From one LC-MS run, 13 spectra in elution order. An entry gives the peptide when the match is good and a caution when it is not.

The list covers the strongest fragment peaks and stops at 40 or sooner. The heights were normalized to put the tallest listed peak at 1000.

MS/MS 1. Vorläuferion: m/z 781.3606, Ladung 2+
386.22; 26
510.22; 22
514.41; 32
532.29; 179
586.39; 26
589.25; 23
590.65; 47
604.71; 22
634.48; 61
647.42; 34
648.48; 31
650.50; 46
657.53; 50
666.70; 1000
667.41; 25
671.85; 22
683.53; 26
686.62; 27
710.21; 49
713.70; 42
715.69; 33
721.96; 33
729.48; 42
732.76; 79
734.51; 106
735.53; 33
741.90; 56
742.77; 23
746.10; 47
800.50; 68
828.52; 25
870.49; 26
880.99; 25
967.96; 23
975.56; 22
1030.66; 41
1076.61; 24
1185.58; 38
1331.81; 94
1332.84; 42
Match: TEPGSS(+27.99)AAVSDPC(+57.02)KK, 0.45 / TEPGS(+27.99)SAAVSDPC(+57.02)KK, 0.40
Positional isomers that this scan does not fully resolve.
Observed mass: 1560.707 Da
Fragment matches, assuming the first:
514.41 y4-H2O
532.29 y4
647.42 y5
666.70 y13 2+
729.48 b8
734.51 y6
735.53 y6 isotope
800.50 a9
828.52 b9
975.56 y9
1030.66 b11
1331.81 y13
1332.84 y13 isotope

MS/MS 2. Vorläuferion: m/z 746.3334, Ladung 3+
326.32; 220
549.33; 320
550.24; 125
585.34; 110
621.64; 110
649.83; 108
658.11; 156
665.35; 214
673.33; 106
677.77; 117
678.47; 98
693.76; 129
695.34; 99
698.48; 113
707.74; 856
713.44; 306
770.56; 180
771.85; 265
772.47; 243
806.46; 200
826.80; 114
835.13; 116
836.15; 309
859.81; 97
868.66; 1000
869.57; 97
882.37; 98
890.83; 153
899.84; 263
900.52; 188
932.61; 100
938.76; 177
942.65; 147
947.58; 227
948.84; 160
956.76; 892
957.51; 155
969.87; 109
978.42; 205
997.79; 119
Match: DEEKPRPSGTGC(+57.02)VEQQIC(+47.98)R, 0.85
Mods: carbamidomethylation on C12 and trioxidation on C18; Cleavages seen: 11 of 18; Observed mass: 2235.978 Da
Fragment matches:
549.33 b10 2+ or y4-H2O
621.64 y10 2+
649.83 y11 2+
658.11 b12 2+
693.76 y12 2+
695.34 y5
698.48 b13-H2O 2+
707.74 b13 2+
771.85 b14 2+
836.15 b15 2+
868.66 y15 2+
899.84 b16 2+
932.61 y16 2+
947.58 b17-H2O 2+
956.76 b17 2+
978.42 b9-H2O

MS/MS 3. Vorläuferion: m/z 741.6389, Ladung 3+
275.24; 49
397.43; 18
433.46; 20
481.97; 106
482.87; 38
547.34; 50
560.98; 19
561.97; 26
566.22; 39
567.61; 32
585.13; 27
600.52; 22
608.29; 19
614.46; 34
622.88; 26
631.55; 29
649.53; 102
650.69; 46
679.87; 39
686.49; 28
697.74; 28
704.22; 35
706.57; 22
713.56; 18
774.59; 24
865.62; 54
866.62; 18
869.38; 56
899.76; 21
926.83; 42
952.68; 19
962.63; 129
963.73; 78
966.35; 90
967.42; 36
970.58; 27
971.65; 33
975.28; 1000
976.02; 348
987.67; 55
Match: NC(+57.02)PN(+0.98)GKDEANC(+57.02)PPSDYEVR, 0.50 / NC(+57.02)PNGKDEAN(+0.98)C(+57.02)PPSDYEVR, 0.30
Positional isomers that this scan does not fully resolve.
Observed mass: 2221.895 Da
Fragment matches, assuming the first:
275.24 b2
481.97 y8 2+
561.97 y9 2+
631.55 b11 2+
679.87 b12 2+
865.62 y7
866.62 y7 isotope
926.83 y16 2+
962.63 y8
963.73 y8 isotope
966.35 y17-H2O 2+ or b17-H2O 2+
975.28 y17 2+
987.67 b9

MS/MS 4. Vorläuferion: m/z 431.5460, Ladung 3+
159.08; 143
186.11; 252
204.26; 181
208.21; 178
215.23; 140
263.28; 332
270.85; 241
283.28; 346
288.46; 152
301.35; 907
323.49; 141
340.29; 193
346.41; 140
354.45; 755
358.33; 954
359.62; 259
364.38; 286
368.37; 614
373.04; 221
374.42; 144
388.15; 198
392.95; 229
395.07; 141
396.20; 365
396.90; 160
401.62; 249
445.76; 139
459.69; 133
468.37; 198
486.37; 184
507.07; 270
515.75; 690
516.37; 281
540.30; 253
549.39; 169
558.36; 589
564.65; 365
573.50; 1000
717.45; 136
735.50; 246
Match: FDK(+57.02)TWEAGPGK, 0.70
Observed mass: 1291.616 Da
Fragment matches:
159.08 imm. W
204.26 y2
215.23 y5 2+
263.28 b2
283.28 y3-H2O
301.35 y3
340.29 y4-H2O
358.33 y4
368.37 b5 2+
373.04 y7 2+
468.37 b7 2+
507.07 y9-H2O 2+
515.75 y9 2+
549.39 b4
558.36 y6
573.50 y10 2+
717.45 b5-H2O
735.50 b5

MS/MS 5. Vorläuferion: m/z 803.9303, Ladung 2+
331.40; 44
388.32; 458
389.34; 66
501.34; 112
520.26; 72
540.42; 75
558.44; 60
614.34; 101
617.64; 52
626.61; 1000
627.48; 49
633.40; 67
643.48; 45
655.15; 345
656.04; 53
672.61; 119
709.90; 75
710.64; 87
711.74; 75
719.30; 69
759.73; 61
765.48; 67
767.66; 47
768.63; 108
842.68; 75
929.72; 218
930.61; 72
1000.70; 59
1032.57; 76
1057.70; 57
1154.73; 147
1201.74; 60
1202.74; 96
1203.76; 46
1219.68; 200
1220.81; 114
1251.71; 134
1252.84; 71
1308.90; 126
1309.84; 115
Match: GLQGPPGASGLNGIP(+15.99)GAK, 0.70
Observed mass: 1605.846 Da
Fragment matches:
388.32 y4
389.34 y4 isotope
501.34 y5
540.42 y6-H2O
558.44 y6
626.61 y14 2+
655.15 y15 2+
672.61 y7
719.30 y16 2+
765.48 b9
767.66 y8-H2O
768.63 y8-NH3
842.68 y9
929.72 y10
930.61 y10 isotope
1000.70 y11
1032.57 b12-NH3
1057.70 y12
1154.73 y13
1201.74 b14-H2O
1202.74 b14-NH3
1203.76 b14-NH3 isotope
1219.68 b14
1220.81 b14 isotope
1251.71 y14
1252.84 y14 isotope
1308.90 y15
1309.84 y15 isotope

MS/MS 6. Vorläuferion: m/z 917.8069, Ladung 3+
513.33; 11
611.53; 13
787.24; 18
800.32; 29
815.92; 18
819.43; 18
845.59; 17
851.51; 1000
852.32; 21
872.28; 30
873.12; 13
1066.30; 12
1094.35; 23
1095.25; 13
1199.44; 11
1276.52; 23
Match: unidentified
Observed mass: 2750.399 Da

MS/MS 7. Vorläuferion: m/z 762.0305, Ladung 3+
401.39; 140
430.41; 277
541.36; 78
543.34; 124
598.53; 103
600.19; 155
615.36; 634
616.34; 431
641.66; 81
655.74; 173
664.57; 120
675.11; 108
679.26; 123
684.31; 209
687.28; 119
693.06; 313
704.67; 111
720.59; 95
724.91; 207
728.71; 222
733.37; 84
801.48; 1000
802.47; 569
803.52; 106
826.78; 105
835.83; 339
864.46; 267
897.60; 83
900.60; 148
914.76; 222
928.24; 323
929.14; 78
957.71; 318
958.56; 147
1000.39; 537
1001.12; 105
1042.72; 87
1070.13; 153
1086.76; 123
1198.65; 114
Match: DGIN(+0.98)GEKGEQGLQGVWGQPGEK, 0.55 / DGINGEKGEQGLQ(+0.98)GVWGQPGEK, 0.20 / DGINGEKGEQ(+0.98)GLQGVWGQPGEK, 0.10
Positional isomers that this scan does not fully resolve.
Observed mass: 2283.070 Da
Fragment matches, assuming the first:
401.39 b4
430.41 y4
541.36 y5-NH3
598.53 y6-NH3
600.19 y11 2+
615.36 y6
655.74 b13-H2O 2+
664.57 b13 2+
801.48 y7
802.47 y7 isotope
826.78 b16-H2O 2+
835.83 b16 2+
900.60 y8
928.24 b18 2+
957.71 y9
958.56 y9 isotope
1000.39 y19 2+
1086.76 b11
1198.65 y11

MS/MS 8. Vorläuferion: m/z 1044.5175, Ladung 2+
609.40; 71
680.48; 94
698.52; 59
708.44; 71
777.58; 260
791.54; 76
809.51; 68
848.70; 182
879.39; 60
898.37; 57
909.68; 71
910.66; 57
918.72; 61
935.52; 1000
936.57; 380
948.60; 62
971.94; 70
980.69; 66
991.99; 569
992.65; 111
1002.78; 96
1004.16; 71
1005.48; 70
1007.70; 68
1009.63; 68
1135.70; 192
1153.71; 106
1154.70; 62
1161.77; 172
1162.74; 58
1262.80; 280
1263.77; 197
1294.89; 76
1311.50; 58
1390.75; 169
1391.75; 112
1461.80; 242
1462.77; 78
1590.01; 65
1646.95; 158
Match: GAGQGAGQAQTLISAS(+27.99)TSLEGR, 0.15 / GAGQGAGQAQTLISASTS(+27.99)LEGR, 0.15 / GAGQGAGQAQTLISAST(+27.99)SLEGR, 0.10
Positional isomers that this scan does not fully resolve.
Observed mass: 2087.020 Da
Fragment matches, assuming the first:
609.40 b8-H2O
680.48 b9-H2O
698.52 b9
777.58 y7
809.51 b10-NH3
848.70 y8
909.68 b11-H2O
918.72 y9-NH3
935.52 y9
936.57 y9 isotope
980.69 y20 2+
1135.70 b13-H2O
1153.71 b13
1154.70 b13 isotope
1161.77 y11
1162.74 y11 isotope
1262.80 y12
1263.77 y12 isotope
1294.89 b15-NH3
1390.75 y13
1391.75 y13 isotope
1461.80 y14
1462.77 y14 isotope
1590.01 y15
1646.95 y16

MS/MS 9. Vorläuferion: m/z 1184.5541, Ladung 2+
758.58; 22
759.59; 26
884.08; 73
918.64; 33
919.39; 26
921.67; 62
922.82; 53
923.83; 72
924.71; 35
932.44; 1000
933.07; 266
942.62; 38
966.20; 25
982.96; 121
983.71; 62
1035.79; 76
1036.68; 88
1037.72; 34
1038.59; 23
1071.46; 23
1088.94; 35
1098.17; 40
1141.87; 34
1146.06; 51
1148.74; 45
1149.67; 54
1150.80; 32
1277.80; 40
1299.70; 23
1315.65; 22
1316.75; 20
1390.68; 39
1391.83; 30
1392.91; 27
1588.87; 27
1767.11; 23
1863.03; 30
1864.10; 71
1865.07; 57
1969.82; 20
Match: SSTETPPS(+27.99)YNQLNYNENLLR, 0.35
Observed mass: 2367.094 Da
Fragment matches:
758.58 y6
921.67 y7
932.44 y15 2+
982.96 y16 2+
1035.79 y8
1148.74 y9
1315.65 b12-H2O
1390.68 y11
1391.83 y11 isotope
1863.03 y15

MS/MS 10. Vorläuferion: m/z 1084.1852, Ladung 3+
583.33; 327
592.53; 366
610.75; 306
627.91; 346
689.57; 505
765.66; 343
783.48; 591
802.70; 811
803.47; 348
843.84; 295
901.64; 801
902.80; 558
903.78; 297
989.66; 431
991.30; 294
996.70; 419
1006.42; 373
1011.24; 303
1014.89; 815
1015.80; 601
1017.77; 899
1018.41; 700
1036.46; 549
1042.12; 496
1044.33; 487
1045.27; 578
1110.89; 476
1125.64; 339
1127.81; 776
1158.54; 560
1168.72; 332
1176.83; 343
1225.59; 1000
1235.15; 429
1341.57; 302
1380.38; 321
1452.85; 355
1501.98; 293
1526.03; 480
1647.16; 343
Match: EAPEEARPDNYM(+15.99)VSN(+0.98)GTNMLLVIC(+57.02)ATPIK, 0.50 / EAPEEARP(+15.99)DNYMVSNGTN(+0.98)MLLVIC(+57.02)ATPIK, 0.10 / EAPEEARPDN(+0.98)YM(+15.99)VSNGTNMLLVIC(+57.02)ATPIK, 0.10 / EAPEEARPDNYM(+15.99)VSNGTN(+0.98)MLLVIC(+57.02)ATPIK, 0.10
Positional isomers that this scan does not fully resolve.
Observed mass: 3249.534 Da
Fragment matches, assuming the first:
689.57 y6
783.48 b7
802.70 y7
901.64 y8
902.80 y8 isotope
1014.89 y9
1015.80 y9 isotope
1017.77 y27 3+
1127.81 y10
1526.03 y27 2+

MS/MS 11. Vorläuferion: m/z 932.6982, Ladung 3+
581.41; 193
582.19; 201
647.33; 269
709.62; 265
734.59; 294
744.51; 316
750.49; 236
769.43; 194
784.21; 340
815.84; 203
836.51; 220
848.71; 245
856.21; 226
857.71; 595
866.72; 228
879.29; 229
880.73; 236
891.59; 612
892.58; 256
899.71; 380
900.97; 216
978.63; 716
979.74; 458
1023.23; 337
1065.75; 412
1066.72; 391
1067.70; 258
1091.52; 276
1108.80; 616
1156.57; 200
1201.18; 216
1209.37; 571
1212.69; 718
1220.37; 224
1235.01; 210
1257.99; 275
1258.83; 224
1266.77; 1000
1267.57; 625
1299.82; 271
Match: YTDSNGNSDDM(+15.99)DGSSFSSFYSSFIK + a sodium ion in place of a proton (+21.982 Da) (site open), 0.40
Observed mass: 2795.073 Da
Fragment matches:
581.41 y5
744.51 y6
866.72 b16 2+
891.59 y7
892.58 y7 isotope
900.97 b17-H2O 2+
978.63 y8
1023.23 y18 2+
1065.75 y9
1108.80 y20 2+ or b20 2+
1156.57 y21-H2O 2+
1209.37 y22 2+
1212.69 y10
1266.77 y23 2+
1299.82 y11

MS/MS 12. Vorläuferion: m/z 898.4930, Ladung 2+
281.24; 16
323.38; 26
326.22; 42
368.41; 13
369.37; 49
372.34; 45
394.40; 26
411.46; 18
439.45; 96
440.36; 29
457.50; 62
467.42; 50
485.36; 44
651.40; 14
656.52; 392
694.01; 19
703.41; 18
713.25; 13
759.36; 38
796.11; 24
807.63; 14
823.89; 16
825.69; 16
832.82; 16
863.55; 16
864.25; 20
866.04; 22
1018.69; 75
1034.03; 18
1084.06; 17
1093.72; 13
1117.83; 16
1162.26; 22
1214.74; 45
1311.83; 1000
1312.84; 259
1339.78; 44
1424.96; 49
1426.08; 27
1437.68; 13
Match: GGS(+27.99)AAIPPVTLTESLLNK, 0.20 / (+27.99)-GGSAAIPPVTLTESLLNK, 0.15
Positional isomers that this scan does not fully resolve.
Observed mass: 1794.971 Da
Fragment matches, assuming the first:
372.34 b5
467.42 b6-H2O
485.36 b6
656.52 y12 2+
1018.69 y9
1093.72 b12
1214.74 y11
1311.83 y12
1312.84 y12 isotope
1424.96 y13
1426.08 y13 isotope

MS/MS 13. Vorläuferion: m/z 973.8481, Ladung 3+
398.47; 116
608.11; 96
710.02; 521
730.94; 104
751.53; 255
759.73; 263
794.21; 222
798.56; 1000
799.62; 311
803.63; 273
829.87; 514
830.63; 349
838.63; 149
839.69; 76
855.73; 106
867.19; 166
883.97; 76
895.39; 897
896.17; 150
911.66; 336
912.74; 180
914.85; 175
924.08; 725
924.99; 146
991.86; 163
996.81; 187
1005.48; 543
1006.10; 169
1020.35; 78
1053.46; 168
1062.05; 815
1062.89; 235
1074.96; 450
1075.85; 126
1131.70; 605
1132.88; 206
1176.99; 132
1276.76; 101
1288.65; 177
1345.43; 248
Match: HTATGIISH(+57.02)VDSAAVSALGYLPQDLIGR, 0.15 / H(+57.02)TATGIISHVDSAAVSALGYLPQDLIGR, 0.10 / HTATGIISHVD(+57.02)SAAVSALGYLPQDLIGR, 0.05 / (+57.02)-HTATGIISHVDSAAVSALGYLPQDLIGR, 0.05
Positional isomers that this scan does not fully resolve.
Observed mass: 2918.522 Da
Fragment matches, assuming the first:
710.02 b14 2+
751.53 y14 2+
759.73 b15 2+
794.21 b16-H2O 2+
798.56 y7
799.62 y7 isotope
838.63 b17 2+
895.39 b18 2+
911.66 y8
912.74 y8 isotope
914.85 b19-H2O 2+ or y18-H2O 2+
1005.48 b20 2+
1062.05 b21 2+
1131.70 y10
1132.88 y10 isotope
1276.76 b12
1288.65 b25 2+

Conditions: Organism(s): Drosophila melanogaster. Digested with trypsin. Precursors were fragmented using CID; instrument: LTQ Orbitrap Elite. Fragments were measured at unit resolution, so match them within 0.5 m/z.